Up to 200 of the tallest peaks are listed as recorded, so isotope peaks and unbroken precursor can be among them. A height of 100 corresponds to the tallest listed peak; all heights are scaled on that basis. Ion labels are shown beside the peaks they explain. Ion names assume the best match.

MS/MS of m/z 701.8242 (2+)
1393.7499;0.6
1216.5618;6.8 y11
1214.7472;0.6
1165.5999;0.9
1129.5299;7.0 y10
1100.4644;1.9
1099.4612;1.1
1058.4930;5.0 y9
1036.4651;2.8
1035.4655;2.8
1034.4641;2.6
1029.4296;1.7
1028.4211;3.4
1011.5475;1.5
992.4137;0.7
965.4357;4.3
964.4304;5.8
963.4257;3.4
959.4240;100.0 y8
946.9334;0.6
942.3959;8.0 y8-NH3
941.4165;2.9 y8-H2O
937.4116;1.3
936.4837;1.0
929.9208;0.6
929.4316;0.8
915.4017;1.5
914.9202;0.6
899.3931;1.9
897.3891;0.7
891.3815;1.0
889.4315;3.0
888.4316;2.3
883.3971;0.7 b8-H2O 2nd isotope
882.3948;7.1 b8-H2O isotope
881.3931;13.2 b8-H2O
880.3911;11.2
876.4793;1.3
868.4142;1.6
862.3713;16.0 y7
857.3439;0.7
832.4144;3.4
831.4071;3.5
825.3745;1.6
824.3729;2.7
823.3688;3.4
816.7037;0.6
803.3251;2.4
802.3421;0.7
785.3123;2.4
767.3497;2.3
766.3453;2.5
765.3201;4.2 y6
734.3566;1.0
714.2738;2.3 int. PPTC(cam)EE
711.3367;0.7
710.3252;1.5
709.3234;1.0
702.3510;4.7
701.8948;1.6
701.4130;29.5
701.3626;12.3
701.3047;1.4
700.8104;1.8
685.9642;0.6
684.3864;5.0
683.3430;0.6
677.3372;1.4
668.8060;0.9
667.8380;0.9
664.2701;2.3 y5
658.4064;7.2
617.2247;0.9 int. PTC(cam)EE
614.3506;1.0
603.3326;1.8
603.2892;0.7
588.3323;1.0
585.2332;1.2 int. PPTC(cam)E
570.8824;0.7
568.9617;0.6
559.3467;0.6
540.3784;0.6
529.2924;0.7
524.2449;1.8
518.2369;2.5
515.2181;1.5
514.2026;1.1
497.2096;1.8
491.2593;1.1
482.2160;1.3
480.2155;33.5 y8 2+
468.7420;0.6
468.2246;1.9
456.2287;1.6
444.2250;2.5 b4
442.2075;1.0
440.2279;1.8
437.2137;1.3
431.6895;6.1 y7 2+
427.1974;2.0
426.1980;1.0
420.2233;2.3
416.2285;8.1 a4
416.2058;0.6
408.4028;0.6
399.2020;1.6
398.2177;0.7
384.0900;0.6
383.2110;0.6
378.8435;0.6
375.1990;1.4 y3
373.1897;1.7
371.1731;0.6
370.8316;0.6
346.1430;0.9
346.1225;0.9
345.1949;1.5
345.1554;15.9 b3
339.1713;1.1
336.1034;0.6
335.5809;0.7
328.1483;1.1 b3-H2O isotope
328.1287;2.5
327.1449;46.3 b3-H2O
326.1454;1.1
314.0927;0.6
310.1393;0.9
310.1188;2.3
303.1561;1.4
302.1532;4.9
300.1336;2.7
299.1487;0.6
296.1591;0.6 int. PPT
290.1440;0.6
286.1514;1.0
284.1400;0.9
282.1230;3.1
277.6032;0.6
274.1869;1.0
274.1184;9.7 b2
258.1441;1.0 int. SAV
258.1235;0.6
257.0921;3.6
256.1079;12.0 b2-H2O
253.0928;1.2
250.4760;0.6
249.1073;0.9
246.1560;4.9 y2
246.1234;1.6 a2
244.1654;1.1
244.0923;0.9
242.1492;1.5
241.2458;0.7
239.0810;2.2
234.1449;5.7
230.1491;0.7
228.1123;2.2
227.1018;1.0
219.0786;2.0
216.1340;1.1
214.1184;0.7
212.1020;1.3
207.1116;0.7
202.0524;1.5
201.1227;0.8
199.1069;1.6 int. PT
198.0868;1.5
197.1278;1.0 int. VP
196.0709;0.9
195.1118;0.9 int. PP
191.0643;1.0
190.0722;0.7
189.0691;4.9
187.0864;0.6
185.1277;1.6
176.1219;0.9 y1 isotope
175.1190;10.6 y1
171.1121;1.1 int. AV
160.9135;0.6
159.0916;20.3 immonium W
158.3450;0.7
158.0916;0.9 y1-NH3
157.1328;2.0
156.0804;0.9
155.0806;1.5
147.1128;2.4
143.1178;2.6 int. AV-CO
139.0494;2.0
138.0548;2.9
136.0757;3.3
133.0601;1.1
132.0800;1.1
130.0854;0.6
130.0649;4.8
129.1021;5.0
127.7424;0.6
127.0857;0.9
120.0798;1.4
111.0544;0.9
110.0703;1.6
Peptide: WSAVPPTC(cam)EEAR [secure, 99%]
Mods: carbamidomethylation on C8
Molecular formula: C60H91N17O20S
Calculated mass: 1401.6347 Da
Precursor error: -0.6 ppm
Share of listed intensity explained: 54%
Backbone bonds with an ion: 10 of 11
Protein match: Complement receptor type 2 (CR2, P20023)
Location: 203-214
Precursor neutral mass: 1401.634 Da
Order not fixed by the main ion series: C8-E9

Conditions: organism=Homo sapiens. Experimental condition: clinical group: histologically normal; time: adult; material: B cells; extract: basic reversed-phase peptide fractionation; method: basic reversed-phase fractionation, LTQ Orbitrap Elite; fraction: 03. Protein cleavage by trypsin. The data were collected using HCD fragmentation.